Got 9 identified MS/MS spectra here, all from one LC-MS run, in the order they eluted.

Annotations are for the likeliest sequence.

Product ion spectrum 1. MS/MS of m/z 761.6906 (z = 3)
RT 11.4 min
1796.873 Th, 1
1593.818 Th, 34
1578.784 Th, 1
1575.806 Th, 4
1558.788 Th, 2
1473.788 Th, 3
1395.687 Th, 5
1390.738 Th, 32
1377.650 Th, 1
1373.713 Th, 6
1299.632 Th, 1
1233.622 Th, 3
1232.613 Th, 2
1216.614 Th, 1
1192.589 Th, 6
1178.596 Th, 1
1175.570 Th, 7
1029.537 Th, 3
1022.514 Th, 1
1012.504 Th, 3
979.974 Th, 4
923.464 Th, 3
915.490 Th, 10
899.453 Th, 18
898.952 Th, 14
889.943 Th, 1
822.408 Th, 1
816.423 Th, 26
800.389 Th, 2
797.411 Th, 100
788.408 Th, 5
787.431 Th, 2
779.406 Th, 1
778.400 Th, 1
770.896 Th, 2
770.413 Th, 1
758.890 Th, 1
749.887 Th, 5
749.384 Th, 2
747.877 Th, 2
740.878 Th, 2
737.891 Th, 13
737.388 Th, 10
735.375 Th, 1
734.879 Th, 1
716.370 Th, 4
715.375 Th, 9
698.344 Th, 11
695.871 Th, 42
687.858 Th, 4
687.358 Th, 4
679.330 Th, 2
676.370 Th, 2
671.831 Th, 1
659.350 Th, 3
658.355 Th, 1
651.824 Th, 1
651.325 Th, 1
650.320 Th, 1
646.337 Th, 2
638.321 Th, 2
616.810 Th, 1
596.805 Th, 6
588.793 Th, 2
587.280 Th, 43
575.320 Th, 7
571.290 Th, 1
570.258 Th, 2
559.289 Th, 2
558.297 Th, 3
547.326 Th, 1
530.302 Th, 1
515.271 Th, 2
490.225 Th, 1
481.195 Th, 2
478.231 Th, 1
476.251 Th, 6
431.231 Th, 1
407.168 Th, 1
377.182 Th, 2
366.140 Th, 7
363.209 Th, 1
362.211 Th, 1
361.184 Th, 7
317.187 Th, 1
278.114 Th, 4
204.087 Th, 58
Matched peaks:
y3	361.184
y4	490.225
y5	587.280
y6	715.375
y7	816.423
y8	915.490
y9	1029.537
y9^2	515.271
y10	1192.589
y10^2	596.805
y11^2	646.337
y11^3	431.231
b3	362.211
b4	476.251
b5	575.320
b6	676.370
b11	1216.614
y5-NH3	570.258
y6-NH3	698.344
y9-NH3	1012.504
y10-NH3	1175.570
b5-NH3	558.297
b6-H2O	658.355
b7-NH3	787.431
a5	547.326
ox HexNAc	204.087
ox HexHexNAc	366.140
Y0^2	695.871
Y1^2	797.411
Y2^2	898.952
Y3^2	979.974
Y0	1390.738
Y1	1593.818
internal-YN	278.114
internal-VYN	377.182
internal-YNVT	478.231
Y2^2+i	899.453
What it could be:
1. VVYN[Glycan:HexNAc2Hex3]VTKPEGER	90%

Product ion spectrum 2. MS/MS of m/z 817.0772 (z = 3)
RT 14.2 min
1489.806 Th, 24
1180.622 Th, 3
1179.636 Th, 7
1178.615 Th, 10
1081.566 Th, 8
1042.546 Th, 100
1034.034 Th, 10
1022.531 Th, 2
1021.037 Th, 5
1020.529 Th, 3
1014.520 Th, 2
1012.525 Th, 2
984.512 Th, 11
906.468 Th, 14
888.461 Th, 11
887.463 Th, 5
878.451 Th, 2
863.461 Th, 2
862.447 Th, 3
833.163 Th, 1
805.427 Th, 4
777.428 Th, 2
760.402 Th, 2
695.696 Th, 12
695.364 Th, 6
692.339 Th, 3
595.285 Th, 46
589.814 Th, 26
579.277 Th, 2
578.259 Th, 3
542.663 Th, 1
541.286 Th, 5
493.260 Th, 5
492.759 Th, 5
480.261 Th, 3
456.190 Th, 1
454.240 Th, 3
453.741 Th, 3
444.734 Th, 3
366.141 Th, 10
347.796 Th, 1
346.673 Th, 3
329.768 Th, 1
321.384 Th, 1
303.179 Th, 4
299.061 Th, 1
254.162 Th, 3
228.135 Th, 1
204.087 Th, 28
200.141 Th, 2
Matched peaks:
y2	303.179
y7	887.463
y8	984.512
y8^2	492.759
y9	1081.566
y9^2	541.286
y10	1178.615
y10^2	589.814
y13	1489.806
b2	254.162
b4	480.261
b5	595.285
b6	692.339
b6^2	346.673
b7	805.427
b8	906.468
b8^2	453.741
b5-NH3	578.259
b8-H2O	888.461
b8-H2O^2	444.734
b9-H2O^2	493.260
a7	777.428
ox HexNAc	204.087
ox HexHexNAc	366.141
Y0^3	695.364
Y0^2	1042.546
b8^2+i	454.240
Y0^3+i	695.696
What it could be:
1. RPPEDPITPPPPTKEEQR plus O-linked sugar of composition HexNAc1Hex1 (+365.132 Da), site not determined	90%

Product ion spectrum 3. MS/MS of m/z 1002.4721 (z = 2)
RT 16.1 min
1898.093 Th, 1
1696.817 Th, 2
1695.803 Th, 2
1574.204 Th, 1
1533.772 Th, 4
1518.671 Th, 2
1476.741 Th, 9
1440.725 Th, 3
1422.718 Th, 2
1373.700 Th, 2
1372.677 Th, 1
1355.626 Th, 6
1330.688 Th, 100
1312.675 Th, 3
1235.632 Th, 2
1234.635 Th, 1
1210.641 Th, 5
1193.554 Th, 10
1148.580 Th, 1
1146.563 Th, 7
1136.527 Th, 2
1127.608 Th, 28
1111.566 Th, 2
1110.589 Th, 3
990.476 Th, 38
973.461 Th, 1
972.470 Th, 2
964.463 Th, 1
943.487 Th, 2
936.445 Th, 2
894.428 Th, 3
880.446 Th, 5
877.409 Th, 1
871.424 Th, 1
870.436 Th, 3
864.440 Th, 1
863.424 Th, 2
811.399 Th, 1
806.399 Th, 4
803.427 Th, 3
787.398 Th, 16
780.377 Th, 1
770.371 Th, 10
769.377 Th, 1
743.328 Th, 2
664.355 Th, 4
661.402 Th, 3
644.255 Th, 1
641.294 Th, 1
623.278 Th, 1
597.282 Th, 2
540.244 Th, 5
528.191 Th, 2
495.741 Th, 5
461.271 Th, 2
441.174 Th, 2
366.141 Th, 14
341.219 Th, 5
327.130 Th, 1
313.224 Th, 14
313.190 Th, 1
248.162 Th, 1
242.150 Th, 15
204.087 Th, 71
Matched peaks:
y2	248.162
y4	461.271
y7	787.398
y9	943.487
b3	242.150
b4	341.219
b9	880.446
y7-H2O	769.377
y7-NH3	770.371
b9-NH3	863.424
b10-NH3	964.463
a4	313.224
ox HexNAc	204.087
ox HexHexNAc	366.141
ox Hex2HexNAc	528.191
Y0	1127.608
Y1	1330.688
Y1+Fuc	1476.741
Y2	1533.772
Y3	1695.803
internal-PND	327.130
internal-PNDN	441.174
internal-PNDNV	540.244
internal-PNDNVT	641.294
Y3+i	1696.817
What it could be:
1. AIGVPNDN[Glycan:HexNAc2Hex2Fuc1]VTK	90%

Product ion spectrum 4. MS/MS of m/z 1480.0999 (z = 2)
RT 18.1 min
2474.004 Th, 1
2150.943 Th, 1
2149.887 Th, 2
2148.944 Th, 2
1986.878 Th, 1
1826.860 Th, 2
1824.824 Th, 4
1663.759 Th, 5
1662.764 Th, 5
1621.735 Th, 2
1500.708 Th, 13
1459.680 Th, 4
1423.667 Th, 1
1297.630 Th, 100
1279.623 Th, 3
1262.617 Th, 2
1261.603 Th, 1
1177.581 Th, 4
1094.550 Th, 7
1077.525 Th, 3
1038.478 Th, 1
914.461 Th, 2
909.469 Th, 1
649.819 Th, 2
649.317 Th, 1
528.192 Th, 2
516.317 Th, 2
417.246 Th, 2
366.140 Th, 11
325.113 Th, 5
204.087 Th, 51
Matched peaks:
y3	417.246
y4	516.317
y7	909.469
ox HexNAc	204.087
ox HexHexNAc	366.140
ox Hex2HexNAc	528.192
Y1^2	649.317
Y0	1094.550
Y1	1297.630
Y2	1500.708
Y3	1662.764
Y4	1824.824
Y5	1986.878
Y1^2+i	649.819
Y3+i	1663.759
What it could be:
1. AN[Glycan:HexNAc2Hex9]YTEVIER	90%

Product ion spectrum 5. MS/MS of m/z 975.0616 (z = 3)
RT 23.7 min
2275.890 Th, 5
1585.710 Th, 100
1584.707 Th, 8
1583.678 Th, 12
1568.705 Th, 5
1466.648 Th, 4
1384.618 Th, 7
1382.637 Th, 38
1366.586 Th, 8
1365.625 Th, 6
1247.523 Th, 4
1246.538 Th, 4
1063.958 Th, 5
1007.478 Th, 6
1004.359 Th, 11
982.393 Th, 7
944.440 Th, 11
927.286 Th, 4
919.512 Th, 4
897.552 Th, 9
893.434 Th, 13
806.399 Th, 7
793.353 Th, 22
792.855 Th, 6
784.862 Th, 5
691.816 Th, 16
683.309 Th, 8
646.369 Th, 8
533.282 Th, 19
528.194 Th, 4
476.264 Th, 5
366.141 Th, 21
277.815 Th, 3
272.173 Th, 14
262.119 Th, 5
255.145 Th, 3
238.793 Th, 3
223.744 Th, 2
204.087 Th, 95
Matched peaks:
y2	272.173
y4	476.264
y5	533.282
y6	646.369
y7	806.399
y8	893.434
y9	1007.478
b2	262.119
y2-NH3	255.145
ox HexNAc	204.087
ox HexHexNAc	366.141
ox Hex2HexNAc	528.194
Y0^2	691.816
Y1^2	793.353
Y0	1382.637
Y1	1585.710
What it could be:
1. FNNNSC[Carbamidomethyl]LGGFPR, carrying an N-glycan of composition HexNAc2Hex7 (+1540.529 Da) at an undetermined site	90%

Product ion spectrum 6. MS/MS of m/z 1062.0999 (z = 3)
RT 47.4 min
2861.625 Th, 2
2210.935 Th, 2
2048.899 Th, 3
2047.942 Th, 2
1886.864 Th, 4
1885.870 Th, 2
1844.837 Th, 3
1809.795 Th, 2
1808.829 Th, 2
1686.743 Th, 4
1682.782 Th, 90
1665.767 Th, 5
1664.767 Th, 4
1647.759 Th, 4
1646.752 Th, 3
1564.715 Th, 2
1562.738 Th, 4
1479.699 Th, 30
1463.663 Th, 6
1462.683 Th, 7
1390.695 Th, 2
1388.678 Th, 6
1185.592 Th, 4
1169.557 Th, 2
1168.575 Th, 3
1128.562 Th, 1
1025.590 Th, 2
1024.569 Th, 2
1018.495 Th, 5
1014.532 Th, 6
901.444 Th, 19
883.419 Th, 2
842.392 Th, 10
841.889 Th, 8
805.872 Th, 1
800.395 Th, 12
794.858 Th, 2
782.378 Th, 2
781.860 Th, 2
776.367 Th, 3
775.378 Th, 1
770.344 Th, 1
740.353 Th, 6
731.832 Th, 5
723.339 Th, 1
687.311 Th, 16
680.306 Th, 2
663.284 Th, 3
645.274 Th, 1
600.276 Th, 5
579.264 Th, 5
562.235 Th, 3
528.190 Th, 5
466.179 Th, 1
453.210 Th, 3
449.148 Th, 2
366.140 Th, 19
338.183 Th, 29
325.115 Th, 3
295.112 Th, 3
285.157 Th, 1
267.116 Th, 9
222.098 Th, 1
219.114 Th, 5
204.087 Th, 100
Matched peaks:
y2	338.183
y3	453.210
y4	600.276
y5	687.311
y6	800.395
y7	901.444
y8	1014.532
y9	1128.562
y10	1185.592
b2	295.112
b4	466.179
b5	579.264
b6	680.306
y6-H2O	782.378
y10-NH3	1168.575
b4-NH3	449.148
b5-NH3	562.235
b6-NH3	663.284
b7-H2O	775.378
b7-NH3	776.367
a2	267.116
ox HexNAc	204.087
ox HexHexNAc	366.140
ox Hex2HexNAc	528.190
Y0^2	740.353
Y1^2	841.889
Y0	1479.699
Y1	1682.782
Y2	1885.870
internal-GNL	285.157
Y1^2+i	842.392
Y2+i	1886.864
What it could be:
1. YMGN[Glycan:HexNAc2Hex8]LTLSFDYR with an M+2 precursor	90%

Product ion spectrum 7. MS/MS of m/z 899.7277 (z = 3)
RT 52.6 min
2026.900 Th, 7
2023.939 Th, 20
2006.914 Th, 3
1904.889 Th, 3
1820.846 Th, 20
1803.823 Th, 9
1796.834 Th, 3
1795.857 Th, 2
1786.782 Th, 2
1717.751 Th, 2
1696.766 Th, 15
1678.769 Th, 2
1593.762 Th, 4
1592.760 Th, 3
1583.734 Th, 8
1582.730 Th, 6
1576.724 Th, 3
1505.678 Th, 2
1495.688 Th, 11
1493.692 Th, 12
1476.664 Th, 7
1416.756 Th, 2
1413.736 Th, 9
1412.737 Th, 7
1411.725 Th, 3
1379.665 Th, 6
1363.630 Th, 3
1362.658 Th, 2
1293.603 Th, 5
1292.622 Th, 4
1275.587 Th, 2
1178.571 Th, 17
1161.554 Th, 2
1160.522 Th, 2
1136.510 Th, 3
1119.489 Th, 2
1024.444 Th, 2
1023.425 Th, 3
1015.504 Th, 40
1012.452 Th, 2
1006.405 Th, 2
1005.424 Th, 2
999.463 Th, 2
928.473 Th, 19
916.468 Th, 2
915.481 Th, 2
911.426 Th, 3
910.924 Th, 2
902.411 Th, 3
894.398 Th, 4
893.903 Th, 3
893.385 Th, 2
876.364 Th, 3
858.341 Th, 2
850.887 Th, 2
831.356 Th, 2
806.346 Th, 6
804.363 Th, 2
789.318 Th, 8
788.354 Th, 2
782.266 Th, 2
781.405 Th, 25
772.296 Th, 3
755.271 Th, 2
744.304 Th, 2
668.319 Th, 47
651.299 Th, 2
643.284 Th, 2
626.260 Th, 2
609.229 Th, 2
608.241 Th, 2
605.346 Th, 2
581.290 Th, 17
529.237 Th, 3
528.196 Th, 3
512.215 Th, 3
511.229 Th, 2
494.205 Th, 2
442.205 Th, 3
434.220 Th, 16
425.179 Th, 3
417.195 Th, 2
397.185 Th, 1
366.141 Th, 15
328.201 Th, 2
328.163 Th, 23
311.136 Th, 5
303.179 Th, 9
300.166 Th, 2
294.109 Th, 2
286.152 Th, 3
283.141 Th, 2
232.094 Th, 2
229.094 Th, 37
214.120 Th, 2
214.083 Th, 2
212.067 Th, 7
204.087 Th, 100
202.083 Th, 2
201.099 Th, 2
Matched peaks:
y2	303.179
y3	434.220
y4	581.290
y5	668.319
y6	781.405
y7	928.473
y8	1015.504
y9	1178.571
y10	1292.622
y12	1493.692
y13	1592.760
b2	229.094
b3	328.163
b4	442.205
b5	529.237
b6	643.284
b7	806.346
b8	893.385
y2-NH3	286.152
y3-NH3	417.195
y5-NH3	651.299
y9-NH3	1161.554
y10-NH3	1275.587
y12-NH3	1476.664
b2-NH3	212.067
b3-NH3	311.136
b4-NH3	425.179
b5-H2O	511.229
b5-NH3	512.215
b6-NH3	626.260
b7-NH3	789.318
b9-NH3	1023.425
b10-NH3	1136.510
a2	201.099
a3	300.166
ox HexNAc	204.087
ox HexHexNAc	366.141
ox Hex2HexNAc	528.196
Y0^2	910.924
Y0	1820.846
Y1	2023.939
internal-NS	202.083
internal-NV	214.120
internal-SFMQ	494.205
Y0^2+i	911.426
y13+i	1593.762
What it could be:
1. NNVNSNYSFLSFMQR plus an N-glycan near 876 Da; its composition is open	90%

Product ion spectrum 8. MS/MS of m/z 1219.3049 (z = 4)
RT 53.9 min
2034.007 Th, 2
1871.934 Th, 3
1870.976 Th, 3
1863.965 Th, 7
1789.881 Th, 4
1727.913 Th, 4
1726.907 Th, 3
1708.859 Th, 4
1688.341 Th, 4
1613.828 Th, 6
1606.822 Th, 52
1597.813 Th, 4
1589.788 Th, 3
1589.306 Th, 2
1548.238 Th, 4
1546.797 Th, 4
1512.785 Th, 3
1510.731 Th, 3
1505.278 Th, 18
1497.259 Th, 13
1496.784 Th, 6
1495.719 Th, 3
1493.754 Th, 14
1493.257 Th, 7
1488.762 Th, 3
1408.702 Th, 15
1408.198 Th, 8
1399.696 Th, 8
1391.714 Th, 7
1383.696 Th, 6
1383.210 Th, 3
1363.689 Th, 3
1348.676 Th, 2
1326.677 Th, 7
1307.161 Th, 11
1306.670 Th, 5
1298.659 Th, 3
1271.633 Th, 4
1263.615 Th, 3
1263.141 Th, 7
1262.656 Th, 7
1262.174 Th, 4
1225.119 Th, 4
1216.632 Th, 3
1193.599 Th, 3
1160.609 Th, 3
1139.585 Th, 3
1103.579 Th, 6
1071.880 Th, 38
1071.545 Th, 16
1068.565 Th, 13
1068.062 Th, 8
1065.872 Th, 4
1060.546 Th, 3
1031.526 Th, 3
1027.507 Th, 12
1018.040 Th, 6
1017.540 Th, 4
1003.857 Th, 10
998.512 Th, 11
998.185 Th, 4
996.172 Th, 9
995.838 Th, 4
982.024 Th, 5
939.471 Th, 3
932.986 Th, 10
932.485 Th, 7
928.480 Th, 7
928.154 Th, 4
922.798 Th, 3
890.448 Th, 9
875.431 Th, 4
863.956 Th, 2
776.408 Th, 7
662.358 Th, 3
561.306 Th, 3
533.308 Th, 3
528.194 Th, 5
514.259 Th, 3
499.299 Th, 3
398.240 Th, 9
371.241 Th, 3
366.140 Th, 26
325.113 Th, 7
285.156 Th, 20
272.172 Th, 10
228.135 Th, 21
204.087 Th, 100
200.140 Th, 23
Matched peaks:
y2	272.172
y3	371.241
y4	499.299
y5	662.358
y6	776.408
y7	890.448
y8	1027.507
y8^2	514.259
y10	1271.633
y11	1399.696
y12	1512.785
y13	1613.828
y14	1726.907
y14^2	863.956
y15	1863.965
y15^2	932.485
y16^2	982.024
y17^2	1017.540
y18^2	1068.062
y19^2	1103.579
y20^2	1160.609
y21^2	1225.119
y22^2	1306.670
y24^2	1391.714
y24^3	928.154
b2	228.135
b3	285.156
b4	398.240
b5	561.306
b8	875.431
b19^2	1060.546
y24-NH3^2	1383.210
a2	200.140
a5	533.308
ox HexNAc	204.087
ox HexHexNAc	366.140
ox Hex2HexNAc	528.194
Y0^3	1003.857
Y1^3	1071.545
Y0^2	1505.278
Y1^2	1606.822
y15^2+i	932.986
y17^2+i	1018.040
y18^2+i	1068.565
Y1^3+i	1071.880
y22^2+i	1307.161
y14+i	1727.913
What it could be:
1. NIGLYEN[Glycan:HexNAc2Hex9]ATAVHLTIQMLHNNYQVPR	90%

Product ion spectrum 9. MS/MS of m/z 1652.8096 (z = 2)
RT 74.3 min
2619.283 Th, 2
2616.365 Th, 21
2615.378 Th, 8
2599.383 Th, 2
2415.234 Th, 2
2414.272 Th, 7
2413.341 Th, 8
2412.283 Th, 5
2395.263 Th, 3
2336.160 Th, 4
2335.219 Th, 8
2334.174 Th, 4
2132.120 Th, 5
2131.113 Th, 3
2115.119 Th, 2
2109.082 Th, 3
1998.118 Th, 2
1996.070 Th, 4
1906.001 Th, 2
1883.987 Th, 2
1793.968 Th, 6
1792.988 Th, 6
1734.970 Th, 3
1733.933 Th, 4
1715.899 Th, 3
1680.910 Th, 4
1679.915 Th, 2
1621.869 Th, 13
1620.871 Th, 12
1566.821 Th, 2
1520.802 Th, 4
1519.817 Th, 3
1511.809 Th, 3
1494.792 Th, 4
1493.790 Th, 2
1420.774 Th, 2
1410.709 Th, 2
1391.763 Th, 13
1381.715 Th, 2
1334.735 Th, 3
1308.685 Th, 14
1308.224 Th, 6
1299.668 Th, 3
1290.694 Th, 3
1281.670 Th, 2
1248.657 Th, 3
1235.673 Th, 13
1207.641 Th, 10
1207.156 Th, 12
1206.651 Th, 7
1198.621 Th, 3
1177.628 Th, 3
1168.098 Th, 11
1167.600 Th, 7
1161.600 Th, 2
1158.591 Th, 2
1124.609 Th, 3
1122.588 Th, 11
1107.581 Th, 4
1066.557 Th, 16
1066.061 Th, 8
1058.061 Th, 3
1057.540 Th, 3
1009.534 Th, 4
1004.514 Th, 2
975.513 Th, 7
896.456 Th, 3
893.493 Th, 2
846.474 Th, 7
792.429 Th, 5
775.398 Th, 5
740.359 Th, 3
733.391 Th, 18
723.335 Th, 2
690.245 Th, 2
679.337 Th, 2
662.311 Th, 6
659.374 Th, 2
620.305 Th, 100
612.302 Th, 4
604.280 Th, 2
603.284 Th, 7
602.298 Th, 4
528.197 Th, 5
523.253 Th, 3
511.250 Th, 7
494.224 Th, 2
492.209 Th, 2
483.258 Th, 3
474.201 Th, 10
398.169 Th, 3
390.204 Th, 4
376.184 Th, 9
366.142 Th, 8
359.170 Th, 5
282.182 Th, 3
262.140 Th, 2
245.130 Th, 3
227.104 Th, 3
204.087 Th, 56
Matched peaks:
y2	262.140
y3	376.184
y4	523.253
y5	620.305
y6	733.391
y7	846.474
y8	975.513
y9	1122.588
y10	1235.673
y11	1334.735
y12	1391.763
y13	1519.817
y14	1620.871
y15	1733.933
y19	2131.113
y19^2	1066.061
b3	282.182
b7	679.337
b8	792.429
b12	1177.628
b13	1290.694
b15	1566.821
b16	1679.915
b17	1792.988
y5-H2O	602.298
y5-NH3	603.284
y19-NH3^2	1057.540
b7-NH3	662.311
b8-NH3	775.398
b10-NH3	1004.514
ox HexNAc	204.087
ox HexHexNAc	366.142
ox Hex2HexNAc	528.197
Y0^2	1206.651
Y0	2412.283
Y1	2615.378
internal-PE	227.104
internal-PF	245.130
internal-PFN	359.170
internal-IFE	390.204
internal-PEGN	398.169
internal-PFND	474.201
internal-PEGNI	511.250
internal-PEGNIT	612.302
y19^2+i	1066.557
Y0^2+i	1207.156
y14+i	1621.869
b16+i	1680.910
y19+i	2132.120
Y1+i	2616.365
What it could be:
1. APIPEGN[Glycan:HexNAc2Hex3]ITQGVIFELLPFNDK	90%

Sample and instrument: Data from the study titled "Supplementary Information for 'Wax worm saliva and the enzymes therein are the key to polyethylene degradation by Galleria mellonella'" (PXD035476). Derived from Galleria mellonella. Experimental condition: material: saliva; time: larva; medium: beeswax. Proteolytic enzyme: trypsin. Mass spectrometer: Q Exactive HF.